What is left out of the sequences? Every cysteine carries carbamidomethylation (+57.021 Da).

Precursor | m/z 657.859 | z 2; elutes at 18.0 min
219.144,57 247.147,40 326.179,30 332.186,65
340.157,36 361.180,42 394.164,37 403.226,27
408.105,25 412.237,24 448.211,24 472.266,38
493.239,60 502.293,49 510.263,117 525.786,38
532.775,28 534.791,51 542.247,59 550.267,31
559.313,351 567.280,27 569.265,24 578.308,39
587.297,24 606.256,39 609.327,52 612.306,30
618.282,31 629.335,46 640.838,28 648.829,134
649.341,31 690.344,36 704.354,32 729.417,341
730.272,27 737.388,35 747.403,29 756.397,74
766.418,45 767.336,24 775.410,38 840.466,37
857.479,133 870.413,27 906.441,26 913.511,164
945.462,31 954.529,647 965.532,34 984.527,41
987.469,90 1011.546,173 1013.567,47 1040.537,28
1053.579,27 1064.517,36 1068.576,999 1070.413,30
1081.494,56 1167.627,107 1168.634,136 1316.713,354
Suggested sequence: FVGGPQAVGVAGQK - 99%
Chemical formula: C59H95N17O17 | Monoisotopic mass: 1313.7092 Da | Share of listed intensity explained: 62% | Neutral mass: 1313.703 Da | Order not fixed by the main ion series: A7-V8, Q13-K14
Peaks accounted for: {"y_12": 1068.576, "y_10": 954.529, "y_6": 559.313, "y_8": 729.417, "y_11": 1011.546, "y_13 13C": 1168.634, "y_9": 857.479, "y_13": 1167.627, "b_8": 756.397, "y_3": 332.186, "a_2": 219.144, "y_12++": 534.791, "y_5": 502.293, "b_4": 361.180, "b_2": 247.147, "y_9-NH3": 840.466, "internal GGPQ": 340.157, "b_11-H2O": 965.532, "precursor-NH3++": 649.341, "b_12": 1040.537, "y_4": 403.226, "b_6-NH3": 569.265}

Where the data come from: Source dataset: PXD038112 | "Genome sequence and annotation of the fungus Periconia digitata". Species sampled: Periconia digitata. The peptides result from digestion with trypsin. Acquired on timsTOF Pro.